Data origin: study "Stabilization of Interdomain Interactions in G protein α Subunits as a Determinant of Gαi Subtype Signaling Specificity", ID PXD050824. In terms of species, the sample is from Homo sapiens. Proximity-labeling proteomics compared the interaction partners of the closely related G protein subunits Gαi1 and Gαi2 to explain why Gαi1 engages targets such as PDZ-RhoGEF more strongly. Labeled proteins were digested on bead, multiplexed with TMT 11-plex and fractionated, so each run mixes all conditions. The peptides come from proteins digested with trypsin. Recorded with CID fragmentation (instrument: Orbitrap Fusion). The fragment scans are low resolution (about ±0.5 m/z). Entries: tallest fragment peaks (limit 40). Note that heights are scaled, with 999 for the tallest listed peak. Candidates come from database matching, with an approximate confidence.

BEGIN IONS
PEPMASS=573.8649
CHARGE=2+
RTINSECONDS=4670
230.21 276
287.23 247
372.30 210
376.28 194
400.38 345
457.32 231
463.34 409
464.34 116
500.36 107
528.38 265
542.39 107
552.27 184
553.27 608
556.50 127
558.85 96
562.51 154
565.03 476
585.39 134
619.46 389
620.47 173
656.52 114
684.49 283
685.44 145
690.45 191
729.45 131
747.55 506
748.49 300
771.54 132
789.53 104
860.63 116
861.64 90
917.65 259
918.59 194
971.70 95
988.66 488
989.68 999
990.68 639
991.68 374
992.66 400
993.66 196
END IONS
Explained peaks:
m/z 376.28: y1
m/z 463.34: y2
m/z 562.51: y3
m/z 619.46: y4
m/z 690.45: y5
m/z 747.55: y6
m/z 860.63: y7
m/z 287.23: b1
m/z 400.38: b2
m/z 457.32: b3
m/z 528.38: b4
m/z 585.39: b5
m/z 684.49: b6
m/z 771.54: b7
m/z 729.45: y6-H2O
m/z 372.30: a2
m/z 500.36: a4
m/z 565.03: parent-H2O++
m/z 464.34: y2 isotope
m/z 620.47: y4 isotope
m/z 685.44: b6 isotope
m/z 748.49: y6 isotope
Suggested sequence: [+229.1629]-GLGAGVSK[+229.1629] (secure, 99%)
Molecular formula: C45[13C]8H93N11[15N]2O14
Monoisotopic mass: 1145.7174 Da
Intensity explained: 50%
Cleavages seen: 7 of 7
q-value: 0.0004
Protein match: Arf-GAP with Rho-GAP domain, ANK repeat and PH domain-containing protein 1 (ARAP1, Q96P48)
Residues: 579-586
Protein's organism: Homo sapiens